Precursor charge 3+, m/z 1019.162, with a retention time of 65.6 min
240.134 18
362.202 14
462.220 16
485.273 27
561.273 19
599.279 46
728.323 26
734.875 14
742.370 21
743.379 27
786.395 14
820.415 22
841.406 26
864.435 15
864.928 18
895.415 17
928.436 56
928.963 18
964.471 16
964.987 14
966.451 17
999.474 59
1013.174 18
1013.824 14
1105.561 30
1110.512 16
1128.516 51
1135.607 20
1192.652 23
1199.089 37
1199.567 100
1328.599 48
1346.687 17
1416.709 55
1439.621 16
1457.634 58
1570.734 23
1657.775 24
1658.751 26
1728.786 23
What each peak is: 462.22 is y4 | 599.28 is y5 +H | 728.32 is y6 +E | 841.41 is y7 +L | 928.44 is y8 +S | 999.47 is y9 +A | 1128.52 is y10 +E | 1199.57 is y11 +A | 1328.60 is y12 +E | 1457.63 is y13 +E | 1570.73 is y14 +L | 1657.78 is y15 +S | 1728.79 is y16 +A | 485.27 is b4 | 742.37 is b6 +QE | 743.38 is b13++ | 864.44 is b15++ +LE | 928.96 is b16++ +E | 964.47 is b17++ +A | 1110.51 is y10-H2O | 1439.62 is y13-H2O | 240.13 is b2-NH3 | 734.88 is b13-NH3++ | 1013.17 is parent-H2O+++
Candidate peptides:
* KQIDQEKSELQASLEEAEASLEHEEGK (very high)
Bonds covered: 15 of 26
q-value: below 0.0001
Taxon: Mus musculus
Observed mass: 3054.464 Da
Order taken from the database: K1-D4, Q5-E6, K7-Q11, E24-K27

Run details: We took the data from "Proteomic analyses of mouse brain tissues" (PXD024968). The sample derives from Mus musculus. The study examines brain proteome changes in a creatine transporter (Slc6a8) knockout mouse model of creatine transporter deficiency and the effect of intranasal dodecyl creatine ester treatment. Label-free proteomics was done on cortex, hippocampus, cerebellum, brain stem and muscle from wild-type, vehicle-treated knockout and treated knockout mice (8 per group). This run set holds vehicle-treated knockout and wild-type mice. Tissue proteins run briefly into an SDS-PAGE gel, single band excised, trypsin digested; label-free shotgun LC-MS/MS on a Q Exactive HF; Mascot search against mouse SwissProt. enzyme=trypsin. Mass spectrometer: Q Exactive HF. Fragmentation method: HCD.